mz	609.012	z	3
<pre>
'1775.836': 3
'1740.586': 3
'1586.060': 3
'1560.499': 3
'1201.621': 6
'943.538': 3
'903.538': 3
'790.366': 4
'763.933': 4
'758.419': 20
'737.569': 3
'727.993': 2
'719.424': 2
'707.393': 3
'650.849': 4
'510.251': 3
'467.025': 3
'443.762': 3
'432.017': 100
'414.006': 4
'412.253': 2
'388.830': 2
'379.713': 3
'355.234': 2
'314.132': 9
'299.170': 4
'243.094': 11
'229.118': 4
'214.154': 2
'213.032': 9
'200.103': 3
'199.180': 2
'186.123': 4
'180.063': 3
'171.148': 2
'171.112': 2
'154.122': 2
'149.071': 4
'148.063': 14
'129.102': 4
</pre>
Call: VAQLIVEEGKPELMLR (0.99)
Modified residues: none; Calculated mass: 1824.0179 Da; Measured neutral mass: 1824.014 Da; Order not fixed by the main ion series: V1-A2, P11-R16
Peak labels:
ion	m/z
y6	758.419
y10	1201.621
b3	299.170
y13(2+)	763.933
y11(2+)	650.849
y12(2+)	707.393
y6(2+)	379.713
y7(2+)	443.762
y8	943.538
b2	171.112
internal-QLI	355.234
b4	412.253

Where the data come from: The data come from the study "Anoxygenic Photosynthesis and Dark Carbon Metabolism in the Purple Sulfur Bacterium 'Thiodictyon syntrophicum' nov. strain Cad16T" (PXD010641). The sample under study is from Candidatus Thiodictyon syntrophicum str. Cad16. Conditions of this sample: strain: Cad16T; genome: GCA_002813775.1; material: cells from in situ dialysis bag culture; medium: autotrophic Pfennig's medium II; setting: Lake Cadagno chemocline, in situ. The digesting enzyme was trypsin. MS instrument: Q Exactive | fragmentation: HCD.